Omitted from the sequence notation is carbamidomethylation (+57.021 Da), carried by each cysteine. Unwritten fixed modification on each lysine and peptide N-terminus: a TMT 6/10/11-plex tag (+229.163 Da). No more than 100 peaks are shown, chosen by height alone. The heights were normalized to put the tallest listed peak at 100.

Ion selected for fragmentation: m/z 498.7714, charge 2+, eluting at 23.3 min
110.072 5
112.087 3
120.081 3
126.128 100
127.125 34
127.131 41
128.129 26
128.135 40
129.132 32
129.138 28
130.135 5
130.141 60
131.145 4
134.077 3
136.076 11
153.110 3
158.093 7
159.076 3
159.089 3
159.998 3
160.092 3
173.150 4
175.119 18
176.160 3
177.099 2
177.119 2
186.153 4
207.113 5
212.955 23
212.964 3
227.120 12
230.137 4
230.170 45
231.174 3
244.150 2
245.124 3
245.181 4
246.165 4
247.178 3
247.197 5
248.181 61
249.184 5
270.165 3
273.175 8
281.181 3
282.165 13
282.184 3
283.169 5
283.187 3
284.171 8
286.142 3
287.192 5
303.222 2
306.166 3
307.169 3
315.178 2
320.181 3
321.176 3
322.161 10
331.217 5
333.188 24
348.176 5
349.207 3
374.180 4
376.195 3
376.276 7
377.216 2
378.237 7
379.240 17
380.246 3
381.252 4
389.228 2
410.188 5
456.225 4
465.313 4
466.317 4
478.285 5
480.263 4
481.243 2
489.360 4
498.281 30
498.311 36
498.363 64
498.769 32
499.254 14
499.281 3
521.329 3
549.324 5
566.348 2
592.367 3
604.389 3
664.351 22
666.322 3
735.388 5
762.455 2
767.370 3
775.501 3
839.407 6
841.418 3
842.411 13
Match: TFADASR
Posterior probability: 0.99
Mods: only the fixed ones
Elemental formula: C40[13C]4H70N11[15N]O14
Calculated mass: 995.5239 Da
Matched intensity: 52%
Precursor neutral mass: 995.528 Da
Annotated peaks:
  175.119 y_1
  333.188 y_3
  666.322 y_6
  331.217 b_1
  478.285 b_2
  549.324 b_3
  664.351 b_4
  735.388 b_5
  158.093 y_1-NH3
  245.124 y_2-NH3
  315.178 y_3-H2O
  303.222 a_1
  521.329 a_3
  498.769 prec++
  112.087 imm R-NH3
  120.081 imm F
  230.170 whole tag
  126.128 tag reporter
  127.125 tag reporter
  127.131 tag reporter
  128.129 tag reporter
  128.135 tag reporter
  129.132 tag reporter
  129.138 tag reporter
  130.135 tag reporter
  130.141 tag reporter
  131.145 tag reporter
  231.174 whole tag isotope

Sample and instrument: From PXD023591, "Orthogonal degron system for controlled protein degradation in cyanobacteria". Source species: Synechococcus elongatus PCC 7942 = FACHB-805. The proteins were cleaved with trypsin.